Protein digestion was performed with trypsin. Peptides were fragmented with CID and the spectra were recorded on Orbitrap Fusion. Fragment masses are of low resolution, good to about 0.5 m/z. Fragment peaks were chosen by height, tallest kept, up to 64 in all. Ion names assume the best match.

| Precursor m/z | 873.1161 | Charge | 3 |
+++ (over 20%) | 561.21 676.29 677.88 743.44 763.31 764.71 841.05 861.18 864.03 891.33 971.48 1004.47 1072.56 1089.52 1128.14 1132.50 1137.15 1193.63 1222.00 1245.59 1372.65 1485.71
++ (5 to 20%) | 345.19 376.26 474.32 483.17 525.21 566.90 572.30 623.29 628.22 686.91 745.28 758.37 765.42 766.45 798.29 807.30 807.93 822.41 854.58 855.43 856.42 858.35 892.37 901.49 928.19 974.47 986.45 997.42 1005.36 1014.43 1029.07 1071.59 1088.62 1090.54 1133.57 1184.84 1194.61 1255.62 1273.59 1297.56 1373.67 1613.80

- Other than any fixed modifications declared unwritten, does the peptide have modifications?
  The answer is yes: a TMT 6/10/11-plex tag on the N-terminus.

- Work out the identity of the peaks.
  345.19: y3 +LGR
474.32: y4 +E
561.21: y5 +S
676.29: y6 +D
763.31: y7 +S
891.33: y8 +Q
1004.47: y9 +L
1132.50: y10 +Q
566.90: y10++
1245.59: y11 +L
623.29: y11++
764.71: y14++ +PSV
822.41: y15++ +D
572.30: b3 +(tmt)-TLQ
758.37: b4 +W
974.47: b6 +DT
1089.52: b7 +D
1273.59: b9 +PS
1372.65: b10 +V
686.91: b10++
1485.71: b11 +L
743.44: b11++
1613.80: b12 +Q
807.30: b12++
864.03: b13++ +L
928.19: b14++ +Q
971.48: b15++ +S
1029.07: b16++ +D
1072.56: b17++ +S
1137.15: b18++ +E
1193.63: b19++ +L
1222.00: b20++ +G
745.28: y7-H2O
986.45: y9-H2O
1014.43: y18-H2O++
1255.62: b9-H2O
677.88: b10-H2O++
1128.14: b18-H2O++
892.37: y8 isotope
1005.36: y9 isotope
1090.54: b7 isotope
1133.57: y10 isotope
1373.67: b10 isotope

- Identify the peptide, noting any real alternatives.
  (tmt)-TLQWDTDPSVLQLQSDSELGR (0.99)

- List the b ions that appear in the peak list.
  b3, b4, b6, b7, b9, b10, b11, b12, b13, b14, b15, b16, b17, b18, b19 and b20.